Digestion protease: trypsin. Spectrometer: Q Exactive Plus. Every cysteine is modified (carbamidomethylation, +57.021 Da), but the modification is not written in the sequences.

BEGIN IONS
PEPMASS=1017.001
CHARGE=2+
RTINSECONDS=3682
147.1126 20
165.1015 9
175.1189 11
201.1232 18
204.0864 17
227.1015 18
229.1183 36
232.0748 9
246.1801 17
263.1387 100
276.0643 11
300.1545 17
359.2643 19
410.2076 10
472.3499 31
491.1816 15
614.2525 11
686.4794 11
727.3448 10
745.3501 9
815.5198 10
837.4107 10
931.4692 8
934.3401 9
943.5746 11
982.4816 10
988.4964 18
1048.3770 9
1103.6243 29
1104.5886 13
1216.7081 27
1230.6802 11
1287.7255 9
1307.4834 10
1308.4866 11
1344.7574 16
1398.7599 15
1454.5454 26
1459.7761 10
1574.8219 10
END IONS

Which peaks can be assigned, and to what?
147.11  y1+ +K
246.18  y2+ +V
359.26  y3+ +L
472.35  y4+ +L
686.48  y6+ +TI
815.52  y7+ +E
943.57  y8+ +Q
1103.62  y9+ +C
1216.71  y10+ +L
1287.73  y11+ +A
1344.76  y12+ +G
229.12  b2+ +VE
300.15  b3+ +A
201.12  a2+
232.07  int AC
276.06  int CD

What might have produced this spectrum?
VEACDNGALCQETILLVK
Confidence: 98%

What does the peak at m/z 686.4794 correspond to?
m/z 686.4794: y6+, the last 6 residues (TILLVK), charge 1+.